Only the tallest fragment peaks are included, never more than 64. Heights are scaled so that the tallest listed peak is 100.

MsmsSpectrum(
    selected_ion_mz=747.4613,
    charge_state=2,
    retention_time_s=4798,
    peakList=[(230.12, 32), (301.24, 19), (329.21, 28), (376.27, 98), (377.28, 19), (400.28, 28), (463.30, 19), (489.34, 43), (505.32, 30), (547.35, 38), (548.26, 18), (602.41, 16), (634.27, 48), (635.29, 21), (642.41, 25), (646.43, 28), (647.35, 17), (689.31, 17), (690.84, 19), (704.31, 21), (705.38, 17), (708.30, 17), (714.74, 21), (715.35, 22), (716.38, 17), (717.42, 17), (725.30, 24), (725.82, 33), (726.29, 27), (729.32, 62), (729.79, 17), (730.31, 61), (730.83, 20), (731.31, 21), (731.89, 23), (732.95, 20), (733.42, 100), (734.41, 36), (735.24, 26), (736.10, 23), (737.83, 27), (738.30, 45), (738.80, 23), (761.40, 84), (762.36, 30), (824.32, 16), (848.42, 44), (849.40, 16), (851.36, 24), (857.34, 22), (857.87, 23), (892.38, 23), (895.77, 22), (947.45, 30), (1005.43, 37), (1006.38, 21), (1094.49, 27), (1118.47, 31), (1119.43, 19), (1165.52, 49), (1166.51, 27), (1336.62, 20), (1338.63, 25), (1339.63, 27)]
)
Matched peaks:
- y1 +K[TMT6plex], 376.27
- y2 +L, 489.34
- y3 +L, 602.41
- y4 +M, 733.42
- y5 +D, 848.42
- y6 +V, 947.45
- y7 +F, 1094.49
- y8 +A, 1165.52
- b1 +[TMT6plex]-V, 329.21
- b2 +A, 400.28
- b3 +F, 547.35
- b4 +V, 646.43
- b5 +D, 761.40
- b6 +M, 892.38
- b7 +L, 1005.43
- b8 +L, 1118.47
- a1, 301.24
- parent-18^2, 738.30
- y1 iso1, 377.28
- b3 iso1, 548.26
- y4 iso1, 734.41
- b5 iso1, 762.36
- y5 iso1, 849.40
- b7 iso1, 1006.38
- b8 iso1, 1119.43
- y8 iso1, 1166.51
Best match: [TMT6plex]-VAFVDMLLK[TMT6plex] [99%]
Molecular formula: C65[13C]8H122N12[15N]2O16S
Monoisotopic mass: 1492.9093 Da
Share of listed intensity explained: 50%
Cleavages seen: 8 of 8
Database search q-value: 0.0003
From protein: Condensin-2 complex subunit G2 (NCAPG2, Q86XI2)
Position in protein: 477-485
Organism: Homo sapiens

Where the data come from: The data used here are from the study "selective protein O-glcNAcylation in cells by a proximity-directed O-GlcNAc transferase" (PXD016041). The biological source of the sample is Homo sapiens. Proteins were proteolysed with trypsin. Fragmentation: CID; instrument: LTQ Orbitrap. Fragments were measured at unit resolution, so match them within 0.5 m/z.